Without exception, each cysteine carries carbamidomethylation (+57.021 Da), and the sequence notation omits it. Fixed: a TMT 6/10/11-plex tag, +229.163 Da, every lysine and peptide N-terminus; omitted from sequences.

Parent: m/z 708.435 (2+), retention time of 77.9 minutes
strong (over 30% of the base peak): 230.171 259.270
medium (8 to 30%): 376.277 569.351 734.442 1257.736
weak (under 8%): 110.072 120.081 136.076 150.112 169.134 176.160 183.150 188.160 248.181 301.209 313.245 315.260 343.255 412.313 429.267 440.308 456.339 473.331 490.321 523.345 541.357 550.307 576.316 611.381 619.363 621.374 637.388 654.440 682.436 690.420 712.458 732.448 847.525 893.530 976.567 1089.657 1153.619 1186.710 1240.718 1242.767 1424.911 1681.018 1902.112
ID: PIELPNFK (99%)
Formula: C62[13C]8H112N12[15N]2O16
Monoisotopic mass: 1414.8590 Da
Protein: Dihydrolipoyl dehydrogenase (pdhD, P21880)
Position in protein: 151-158
Organism: Bacillus subtilis
Marked peaks: 376.277 -> y1, 523.345 -> y2, 637.388 -> y3, 734.442 -> y4, 847.525 -> y5, 976.567 -> y6, 1089.657 -> y7, 440.308 -> b2, 569.351 -> b3, 682.436 -> b4, 893.530 -> b6, 412.313 -> a2, 541.357 -> a3, 654.440 -> a4, 120.081 -> imm(F), 230.171 -> tag ion

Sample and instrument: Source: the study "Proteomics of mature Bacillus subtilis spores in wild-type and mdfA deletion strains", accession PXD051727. The biological material was derived from Bacillus subtilis PY79. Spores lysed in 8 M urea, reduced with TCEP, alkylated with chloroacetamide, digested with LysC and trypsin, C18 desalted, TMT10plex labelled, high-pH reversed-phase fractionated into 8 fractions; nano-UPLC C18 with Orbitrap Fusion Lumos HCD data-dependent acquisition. Sample details: strain: PY79; material: mature spores; extract: high pH reversed-phase peptide fraction; fraction: 6. Digestion was done with trypsin.